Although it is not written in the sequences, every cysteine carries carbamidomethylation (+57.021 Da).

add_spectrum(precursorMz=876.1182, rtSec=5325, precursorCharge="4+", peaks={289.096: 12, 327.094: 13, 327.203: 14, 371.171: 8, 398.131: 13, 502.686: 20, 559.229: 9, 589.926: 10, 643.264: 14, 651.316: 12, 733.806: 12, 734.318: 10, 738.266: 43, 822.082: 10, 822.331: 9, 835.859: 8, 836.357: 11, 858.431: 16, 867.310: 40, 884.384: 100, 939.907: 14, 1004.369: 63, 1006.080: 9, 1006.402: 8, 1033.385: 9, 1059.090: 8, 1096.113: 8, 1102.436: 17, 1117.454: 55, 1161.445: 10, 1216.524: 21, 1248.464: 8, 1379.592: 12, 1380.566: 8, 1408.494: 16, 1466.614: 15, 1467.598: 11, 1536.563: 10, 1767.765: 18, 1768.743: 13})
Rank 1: VVQCSQRPCEDSCQPGFSYVLHEGECCGR (0.90)
Modified residues: only the fixed ones
Molecular formula: C141H217N45O50S5
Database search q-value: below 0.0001
From protein: von Willebrand factor (Vwf, Q8CIZ8)
Location: 2465-2493
Taxon: Mus musculus
Neutral mass: 3500.444 Da
Stretches of unproven order: V1-Q3, C4-R7, P8-Q14, G16-F17, G24-R29
Annotated peaks: y6+ at 738.266, y7+ at 867.310, y8+ at 1004.369, y8++ at 502.686, y9+ at 1117.454, y9++ at 559.229, y10+ at 1216.524, y11+ at 1379.592, y12+ at 1466.614, y12++ at 733.806, y14++ at 835.859, y15+ at 1767.765, y15++ at 884.384, y15+++ at 589.926, y26+++ at 1059.090, b3+ at 327.203, b7+ at 858.431, y16-NH3++ at 939.907, int(QC) at 289.096, int(PGFSYV) at 651.316, y14++ isotope at 836.357

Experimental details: In terms of species, the sample is from Mus musculus. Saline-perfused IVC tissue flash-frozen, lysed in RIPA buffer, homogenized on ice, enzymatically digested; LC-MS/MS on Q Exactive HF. The sample: material: inferior vena cava tissue; time: postoperative day 7. For digestion, trypsin was used. Run on Q Exactive HF.